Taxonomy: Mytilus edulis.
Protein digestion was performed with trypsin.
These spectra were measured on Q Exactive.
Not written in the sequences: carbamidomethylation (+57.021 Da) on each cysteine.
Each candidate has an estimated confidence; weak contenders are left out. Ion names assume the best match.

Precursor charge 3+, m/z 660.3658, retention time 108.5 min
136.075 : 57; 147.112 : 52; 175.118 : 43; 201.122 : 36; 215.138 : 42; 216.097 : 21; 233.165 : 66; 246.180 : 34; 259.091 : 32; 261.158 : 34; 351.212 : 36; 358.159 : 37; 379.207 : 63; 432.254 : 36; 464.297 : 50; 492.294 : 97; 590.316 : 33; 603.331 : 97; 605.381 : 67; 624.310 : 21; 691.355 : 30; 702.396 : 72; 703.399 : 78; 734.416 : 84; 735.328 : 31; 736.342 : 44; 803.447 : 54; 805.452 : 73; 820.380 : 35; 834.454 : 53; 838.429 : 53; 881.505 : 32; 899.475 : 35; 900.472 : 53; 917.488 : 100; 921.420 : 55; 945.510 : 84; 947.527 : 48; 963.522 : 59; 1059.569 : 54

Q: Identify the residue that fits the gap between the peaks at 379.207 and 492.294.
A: The observed gap, 113.087, agrees with the residue mass of leucine or isoleucine (L/I), 113.084.

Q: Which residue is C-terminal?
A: Lysine (K).

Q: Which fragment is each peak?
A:
147.112	y1
246.180	y2
603.331	y5
702.396	y6
803.447	y7
917.488	y8
379.207	b4
492.294	b5
734.416	b7
805.452	b8
963.522	b10
899.475	y8-H2O
945.510	b10-H2O
351.212	a4
464.297	a5
201.122	int TV
216.097	int NT
259.091	int EE
358.159	int VEE

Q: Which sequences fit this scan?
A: GALHLIEATGVNTVEEVVK
Probability: 0.99
Not ruled out: none

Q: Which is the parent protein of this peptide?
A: 15-hydroxyprostaglandin dehydrogenase [NAD(+)] (MEDL_37075, A0A8S3SW44), residues 213 to 231.

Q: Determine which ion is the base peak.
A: Ion: y8. m/z: 917.488. Corresponds to the last 8 residues (NTVEEVVK), charge 1+.

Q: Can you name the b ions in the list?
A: b4, b5, b7, b8 and b10.

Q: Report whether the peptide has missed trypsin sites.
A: Count: 0.